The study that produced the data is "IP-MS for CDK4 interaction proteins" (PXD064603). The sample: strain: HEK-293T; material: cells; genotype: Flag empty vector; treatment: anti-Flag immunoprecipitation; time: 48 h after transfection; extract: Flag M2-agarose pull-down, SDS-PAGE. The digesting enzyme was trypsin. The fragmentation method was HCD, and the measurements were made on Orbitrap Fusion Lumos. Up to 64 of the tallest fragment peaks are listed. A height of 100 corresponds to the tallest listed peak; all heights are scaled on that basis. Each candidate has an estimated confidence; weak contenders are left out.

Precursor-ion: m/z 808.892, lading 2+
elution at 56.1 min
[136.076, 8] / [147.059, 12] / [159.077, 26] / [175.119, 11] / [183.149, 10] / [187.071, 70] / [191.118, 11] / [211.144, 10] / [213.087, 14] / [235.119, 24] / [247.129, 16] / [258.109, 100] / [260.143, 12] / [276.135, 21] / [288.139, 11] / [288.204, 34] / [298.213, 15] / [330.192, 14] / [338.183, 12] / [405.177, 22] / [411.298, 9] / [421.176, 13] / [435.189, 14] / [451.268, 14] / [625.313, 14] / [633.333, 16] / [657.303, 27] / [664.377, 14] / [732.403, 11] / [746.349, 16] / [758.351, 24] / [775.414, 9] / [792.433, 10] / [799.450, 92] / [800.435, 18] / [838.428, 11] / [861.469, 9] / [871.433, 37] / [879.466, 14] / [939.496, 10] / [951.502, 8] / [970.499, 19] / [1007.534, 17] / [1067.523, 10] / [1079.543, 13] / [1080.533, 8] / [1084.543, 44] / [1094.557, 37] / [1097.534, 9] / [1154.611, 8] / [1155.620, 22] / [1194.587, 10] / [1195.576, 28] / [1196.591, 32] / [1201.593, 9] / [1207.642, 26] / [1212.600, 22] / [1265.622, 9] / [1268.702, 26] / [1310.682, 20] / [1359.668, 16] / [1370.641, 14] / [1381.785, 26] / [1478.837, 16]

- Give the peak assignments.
  y2 +LD = 247.13; y3 +C[Propionamide] = 421.18; y5 +HV = 657.30; y6 +T = 758.35; y7 +L = 871.43; y8 +V = 970.50; y9 +N = 1084.54; y10 +Q = 1212.60; y11 +F = 1359.67; b2 +DA = 187.07; b3 +A = 258.11; b4 +F = 405.18; b7 +QNV = 746.35; b10 +LTH = 1097.53; b11 +V = 1196.59; b12 +C[Propionamide] = 1370.64; y9-NH3 = 1067.52; y10-H2O = 1194.59; y10-NH3 = 1195.58; a2 = 159.08; int C[Propionamide]L-CO = 260.14; int FQ = 276.14; int C[Propionamide]L = 288.14; int THV = 338.18; int VLTH = 451.27

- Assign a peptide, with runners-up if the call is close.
  1. DAAFQNVLTHVC[Propionamide]LD 0.90

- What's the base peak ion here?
  The signal at m/z 258.109 corresponds to b3, namely the first 3 residues (DAA), charge 1+.